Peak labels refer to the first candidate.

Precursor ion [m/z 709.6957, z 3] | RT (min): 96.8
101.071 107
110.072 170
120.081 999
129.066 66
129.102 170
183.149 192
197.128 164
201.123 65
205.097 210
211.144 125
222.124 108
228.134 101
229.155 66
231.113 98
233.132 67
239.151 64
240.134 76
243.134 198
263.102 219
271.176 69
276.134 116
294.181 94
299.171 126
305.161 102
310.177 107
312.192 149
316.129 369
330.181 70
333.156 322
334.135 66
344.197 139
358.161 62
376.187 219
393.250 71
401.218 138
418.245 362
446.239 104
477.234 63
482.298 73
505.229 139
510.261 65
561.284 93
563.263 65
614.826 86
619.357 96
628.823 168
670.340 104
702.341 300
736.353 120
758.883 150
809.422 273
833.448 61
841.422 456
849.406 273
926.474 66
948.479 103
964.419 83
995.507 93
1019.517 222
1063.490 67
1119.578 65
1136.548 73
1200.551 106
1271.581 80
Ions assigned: y4+ = 563.263; y8+ = 964.419; y9+ = 1063.490; y10+ = 1200.551; y11+ = 1271.581; y13++ = 736.353; y15++ = 841.422; y17++ = 926.474; b2+ = 129.066; b3+ = 276.134; b4+ = 333.156; b5+ = 446.239; y10-CH4SO+ = 1136.548; y15-CH4SO++ = 809.422; a2+ = 101.071; a4+ = 305.161; a5+ = 418.245; PIT-H2O internal = 294.181; PIT internal = 312.192; PITVA internal = 482.298; PITVAH internal = 619.357; imm H = 110.072; imm F = 120.081
Shortlist: {"GAFGLPITVAHVDGQTHM[Oxidation]LF": "99%"}
Modified residues: oxidation on M18
Calculated monoisotopic mass: 2126.0619 Da
Explained intensity: 44%
Cleavages seen: 10 of 19
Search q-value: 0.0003
Residues whose order the peaks leave open: G1-A2, P6-I7, T8-V9, D13-T16, H17-F20
Probably co-isolated: RAYLESEVAISEELVQKY, charge 3, m/z 709.71; its peaks: y2+ = 310.177; b7+ = 849.406; b8+ = 948.479; y8+ = 995.507; b9+ = 1019.517

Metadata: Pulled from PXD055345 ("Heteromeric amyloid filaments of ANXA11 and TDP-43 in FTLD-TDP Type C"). Sample source (organism): Homo sapiens. Experimental condition: material: prefrontal cortex, sarkosyl-insoluble filament extract; clinical group: FTLD-TDP type C; extract: sarkosyl-insoluble, chymotrypsin digest; fraction: 3. Proteolytic enzyme: chymotrypsin. MS instrument: Q Exactive Plus | fragmentation: HCD.